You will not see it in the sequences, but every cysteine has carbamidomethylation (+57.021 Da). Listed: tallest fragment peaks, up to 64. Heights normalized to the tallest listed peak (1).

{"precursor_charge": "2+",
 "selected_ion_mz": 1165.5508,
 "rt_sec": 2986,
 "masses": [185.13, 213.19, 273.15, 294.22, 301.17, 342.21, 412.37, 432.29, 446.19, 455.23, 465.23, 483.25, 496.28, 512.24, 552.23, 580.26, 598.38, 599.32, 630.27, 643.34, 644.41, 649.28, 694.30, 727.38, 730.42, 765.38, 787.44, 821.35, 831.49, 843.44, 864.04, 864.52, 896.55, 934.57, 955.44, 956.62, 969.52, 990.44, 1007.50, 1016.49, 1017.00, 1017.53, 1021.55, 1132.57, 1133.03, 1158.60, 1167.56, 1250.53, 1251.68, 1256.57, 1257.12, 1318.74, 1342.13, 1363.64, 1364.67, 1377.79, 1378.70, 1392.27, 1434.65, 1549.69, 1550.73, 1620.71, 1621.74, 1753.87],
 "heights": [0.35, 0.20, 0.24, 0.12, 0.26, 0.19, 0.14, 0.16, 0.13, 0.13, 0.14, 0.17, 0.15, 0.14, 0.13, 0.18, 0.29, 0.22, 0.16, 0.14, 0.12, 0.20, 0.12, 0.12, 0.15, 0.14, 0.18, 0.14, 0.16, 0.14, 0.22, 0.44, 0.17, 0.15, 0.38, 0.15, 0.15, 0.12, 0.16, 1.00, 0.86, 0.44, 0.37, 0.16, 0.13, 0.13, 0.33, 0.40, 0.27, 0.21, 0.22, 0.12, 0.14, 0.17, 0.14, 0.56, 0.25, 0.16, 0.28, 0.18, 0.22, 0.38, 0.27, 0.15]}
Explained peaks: y_4 at 446.19, y_6 +LA at 630.27, b_2 +HY at 301.17, b_5 +PSI at 598.38, b_5-H2O at 580.26, b_6-H2O at 694.30, a_2 at 273.15
Hits:
1. HYPSINWMNSYSGYLADIAK, 0.60
2. something else, 0.40
Neutral mass: 2329.087 Da

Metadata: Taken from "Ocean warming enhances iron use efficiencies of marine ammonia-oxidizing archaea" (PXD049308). The analysed material came from Nitrosopumilus maritimus SCM1. Proteins were proteolysed with trypsin. Tandem mass spectra were obtained on Orbitrap Fusion. Fragment masses are of low resolution, good to about 0.5 m/z.